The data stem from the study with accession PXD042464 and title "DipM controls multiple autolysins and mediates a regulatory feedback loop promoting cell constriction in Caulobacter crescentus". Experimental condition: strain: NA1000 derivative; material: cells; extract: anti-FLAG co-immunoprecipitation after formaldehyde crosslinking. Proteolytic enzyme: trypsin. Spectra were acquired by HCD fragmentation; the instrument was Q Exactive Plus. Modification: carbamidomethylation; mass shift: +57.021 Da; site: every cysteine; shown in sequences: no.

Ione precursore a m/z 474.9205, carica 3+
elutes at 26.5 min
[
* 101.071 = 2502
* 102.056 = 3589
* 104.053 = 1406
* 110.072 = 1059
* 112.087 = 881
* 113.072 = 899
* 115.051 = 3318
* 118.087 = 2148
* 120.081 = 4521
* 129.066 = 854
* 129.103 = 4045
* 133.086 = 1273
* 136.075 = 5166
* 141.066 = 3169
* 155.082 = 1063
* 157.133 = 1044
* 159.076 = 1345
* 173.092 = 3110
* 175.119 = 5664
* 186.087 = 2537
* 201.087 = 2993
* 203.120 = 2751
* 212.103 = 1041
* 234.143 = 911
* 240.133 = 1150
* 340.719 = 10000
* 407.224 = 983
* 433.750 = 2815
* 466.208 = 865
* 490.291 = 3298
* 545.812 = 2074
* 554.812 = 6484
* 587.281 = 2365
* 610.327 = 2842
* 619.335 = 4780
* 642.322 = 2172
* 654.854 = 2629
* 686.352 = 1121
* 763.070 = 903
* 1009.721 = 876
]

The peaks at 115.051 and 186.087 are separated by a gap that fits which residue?
A difference of 71.036 is observed; it matches alanine (A), residue mass 71.037.

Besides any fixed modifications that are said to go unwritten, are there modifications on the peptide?
Negative.

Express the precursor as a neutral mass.
With 1.00728 as the proton mass, (m/z − 1.00728) × 3 = 1421.740 Da.

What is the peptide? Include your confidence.
GGAEELADHLVRR
Match confidence: 0.99

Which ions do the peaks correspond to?
101.071 internal-GA-CO, 102.056 immonium E, 110.072 immonium H, 112.087 immonium R-NH3, 115.051 b2+, 129.066 internal-GA, 173.092 internal-AE-CO, 175.119 y1+, 186.087 b3+, 201.087 internal-AE, 340.719 y5++, 433.750 y7++, 490.291 y8++, 545.812 y9-H2O++, 554.812 y9++, 610.327 y10-H2O++, 619.335 y10++, 654.854 y11++

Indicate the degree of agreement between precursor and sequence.
Calculated m/z: 474.9198; error: +1.5 ppm.